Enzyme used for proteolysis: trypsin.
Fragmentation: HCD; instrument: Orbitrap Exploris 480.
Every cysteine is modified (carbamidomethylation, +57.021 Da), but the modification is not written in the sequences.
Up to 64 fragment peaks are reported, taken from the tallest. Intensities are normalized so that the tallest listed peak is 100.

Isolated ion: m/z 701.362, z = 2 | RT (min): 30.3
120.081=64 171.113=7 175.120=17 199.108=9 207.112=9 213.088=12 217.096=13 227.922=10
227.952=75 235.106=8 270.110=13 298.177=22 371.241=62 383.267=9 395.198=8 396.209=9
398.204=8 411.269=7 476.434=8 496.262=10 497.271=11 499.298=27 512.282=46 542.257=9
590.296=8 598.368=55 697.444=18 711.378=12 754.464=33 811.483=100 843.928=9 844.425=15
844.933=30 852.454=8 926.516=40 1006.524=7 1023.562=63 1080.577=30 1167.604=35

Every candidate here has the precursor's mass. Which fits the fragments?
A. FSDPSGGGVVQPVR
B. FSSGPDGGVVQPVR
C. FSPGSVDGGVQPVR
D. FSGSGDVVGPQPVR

B, sequence FSSGPDGGVVQPVR. Matched b and y ions: 9 for A, 13 for B, 7 for C and 7 for D.

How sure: 99%
Ion assignments: y1 (175.12), y3 (371.24), y4 (499.30), y5 (598.37), y6 (697.44), y7 (754.46), y8 (811.48), y9 (926.52), y10 (1023.56), y10(2+) (512.28), y11 (1080.58), y12 (1167.60), b2 (235.11), y10-NH3 (1006.52), b2-H2O (217.10), a2 (207.11), int(PD) (213.09), int(GPD) (270.11), immonium F (120.08)